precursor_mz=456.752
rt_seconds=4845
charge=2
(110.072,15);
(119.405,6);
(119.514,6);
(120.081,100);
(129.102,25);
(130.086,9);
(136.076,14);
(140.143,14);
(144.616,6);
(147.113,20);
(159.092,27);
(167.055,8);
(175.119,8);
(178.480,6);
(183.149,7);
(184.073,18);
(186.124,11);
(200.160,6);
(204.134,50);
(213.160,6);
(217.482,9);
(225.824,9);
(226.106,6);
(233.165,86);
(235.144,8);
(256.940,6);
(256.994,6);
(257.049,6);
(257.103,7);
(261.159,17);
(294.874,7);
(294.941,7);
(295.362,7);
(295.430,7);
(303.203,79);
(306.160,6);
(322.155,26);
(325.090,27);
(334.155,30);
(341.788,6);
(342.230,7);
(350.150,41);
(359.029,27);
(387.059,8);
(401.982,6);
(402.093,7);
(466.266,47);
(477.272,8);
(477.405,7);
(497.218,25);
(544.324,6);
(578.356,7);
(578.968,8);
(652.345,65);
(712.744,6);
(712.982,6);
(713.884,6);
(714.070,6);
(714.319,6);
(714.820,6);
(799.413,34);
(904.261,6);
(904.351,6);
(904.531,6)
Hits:
* IFWYVGK | firm, 99%
Modifications: none | Molecular formula: C48H65N9O9 | Calculated mass: 911.4905 Da | Share of listed intensity explained: 66% | Cleavages seen: 6 of 6 | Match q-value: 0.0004 | Protein: Phospholipase D/Transphosphatidylase (A0A0F7SHH0) | Taxon: Phaffia rhodozyma | Measured neutral mass: 911.489 Da | Residues whose order the peaks leave open: none
Annotation: 120.081 immonium F, 129.102 y1-H2O+, 130.086 y1-NH3+, 136.076 immonium Y, 147.113 y1+, 159.092 immonium W, 186.124 y2-H2O+, 204.134 y2+, 233.165 a2+, 261.159 b2+, 303.203 y3+, 306.160 int. FW-CO, 322.155 int. WY-CO, 334.155 int. FW, 350.150 int. WY, 466.266 y4+, 497.218 int. FWY, 652.345 y5+, 799.413 y6+

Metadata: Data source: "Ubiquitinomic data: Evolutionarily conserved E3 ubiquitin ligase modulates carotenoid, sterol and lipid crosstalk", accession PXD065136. The sample under study is from Phaffia rhodozyma. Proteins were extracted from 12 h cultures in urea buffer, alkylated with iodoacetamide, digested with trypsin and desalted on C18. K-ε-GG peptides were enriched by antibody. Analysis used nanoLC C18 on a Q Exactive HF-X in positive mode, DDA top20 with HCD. Recorded for this sample: strain: CBS 6938; material: cells; time: 12 h culture; extract: K-ε-GG ubiquitin remnant peptide enrichment. Protease used: trypsin. Instrument: Q Exactive HF-X; fragmentation: HCD.